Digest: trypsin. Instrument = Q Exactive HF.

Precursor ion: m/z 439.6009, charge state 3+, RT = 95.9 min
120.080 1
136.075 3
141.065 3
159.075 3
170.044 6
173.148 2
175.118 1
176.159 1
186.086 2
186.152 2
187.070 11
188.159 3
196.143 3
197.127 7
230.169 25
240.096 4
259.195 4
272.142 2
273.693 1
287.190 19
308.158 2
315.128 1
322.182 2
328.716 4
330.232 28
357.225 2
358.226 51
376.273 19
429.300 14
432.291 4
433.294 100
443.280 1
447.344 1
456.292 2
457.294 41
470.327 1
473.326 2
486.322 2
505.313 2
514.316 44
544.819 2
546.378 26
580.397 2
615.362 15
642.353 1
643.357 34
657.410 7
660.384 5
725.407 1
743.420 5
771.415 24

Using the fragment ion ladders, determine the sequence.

The uncharged mass of the precursor at m/z 439.6009 (3+) is 1315.781 Da.

Reading the y ions from the C-terminus, with water plus a proton (19.018) as the start:
y1 376.273: +357.255 = K(+229.16)
y2 433.294: +57.021 = G
y3 546.378: +113.084 = L/I
From the last y ion up to MH+: 770.41 = unidentified residues

b series | from N-terminus | start H+ (1.007):
b1 287.190: +286.183 = G with the terminal +229.16
b2 358.226: +71.036 = A
b3 457.294: +99.068 = V
b4 514.316: +57.022 = G
b5 643.357: +129.041 = E
b6 771.415: +128.058 = Q
Difference between MH+ less water and the last b ion: 527.36 = unidentified residues

The matching sequence is [TMT6plex]-GAVGEQLGK[TMT6plex], which has a calculated mass of 1315.787 Da. The ladders do not distinguish L from I.

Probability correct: 0.99
Fragment assignments: 159.075 -> internal GE-28, 187.070 -> internal GE, 230.169 -> cleaved tag, 259.195 -> a1, 273.693 -> y3^2+, 287.190 -> b1, 315.128 -> internal GEQ, 330.232 -> a2, 358.226 -> b2, 376.273 -> y1, 429.300 -> a3, 433.294 -> y2, 457.294 -> b3, 486.322 -> a4, 514.316 -> b4, 546.378 -> y3, 615.362 -> a5, 643.357 -> b5, 657.410 -> y4-17, 743.420 -> a6, 771.415 -> b6